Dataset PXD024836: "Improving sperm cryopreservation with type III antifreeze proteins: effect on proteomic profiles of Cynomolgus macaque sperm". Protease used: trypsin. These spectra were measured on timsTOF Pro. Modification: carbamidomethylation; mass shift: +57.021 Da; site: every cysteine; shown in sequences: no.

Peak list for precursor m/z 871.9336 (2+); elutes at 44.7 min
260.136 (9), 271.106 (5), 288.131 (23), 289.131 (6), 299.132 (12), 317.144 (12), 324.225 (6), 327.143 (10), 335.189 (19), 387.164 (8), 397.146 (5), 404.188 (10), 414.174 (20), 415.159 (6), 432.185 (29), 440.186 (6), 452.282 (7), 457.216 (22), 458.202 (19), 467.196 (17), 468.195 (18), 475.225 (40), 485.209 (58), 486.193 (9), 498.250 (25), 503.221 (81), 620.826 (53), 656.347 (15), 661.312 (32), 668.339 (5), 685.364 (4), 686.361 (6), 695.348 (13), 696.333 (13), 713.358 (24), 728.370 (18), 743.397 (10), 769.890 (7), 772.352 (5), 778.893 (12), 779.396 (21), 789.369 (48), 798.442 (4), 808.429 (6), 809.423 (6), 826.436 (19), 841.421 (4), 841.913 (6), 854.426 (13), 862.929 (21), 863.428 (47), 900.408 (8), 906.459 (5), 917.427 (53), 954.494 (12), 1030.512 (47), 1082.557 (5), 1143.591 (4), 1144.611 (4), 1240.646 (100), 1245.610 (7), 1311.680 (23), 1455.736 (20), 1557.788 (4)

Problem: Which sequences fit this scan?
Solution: WTGSAPILQQYYSTK - 0.99

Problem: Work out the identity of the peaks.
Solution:
260.136 → a2
288.131 → b2
317.144 → internal TGSA
324.225 → internal PIL
327.143 → b3-H2O
335.189 → y3
404.188 → a4
414.174 → b4-H2O
432.185 → b4
452.282 → internal PILQ
475.225 → a5
485.209 → b5-H2O
498.250 → y4
503.221 → b5
620.826 → y10^2
656.347 → y11^2
661.312 → y5
685.364 → a7
695.348 → b7-H2O
713.358 → b7
728.370 → y13^2
743.397 → internal PILQQY
769.890 → y14-H2O^2
778.893 → y14^2
779.396 → y14^2+i
789.369 → y6
798.442 → a8
808.429 → b8-H2O
826.436 → b8
862.929 → prec-H2O^2
900.408 → y7-NH3
917.427 → y7
954.494 → b9
1030.512 → y8
1082.557 → b10
1143.591 → y9
1240.646 → y10
1245.610 → b11
1311.680 → y11
1455.736 → y13

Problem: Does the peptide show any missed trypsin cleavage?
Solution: It has none.

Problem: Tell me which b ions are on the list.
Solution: b2, b4, b5, b7, b8, b9, b10 and b11.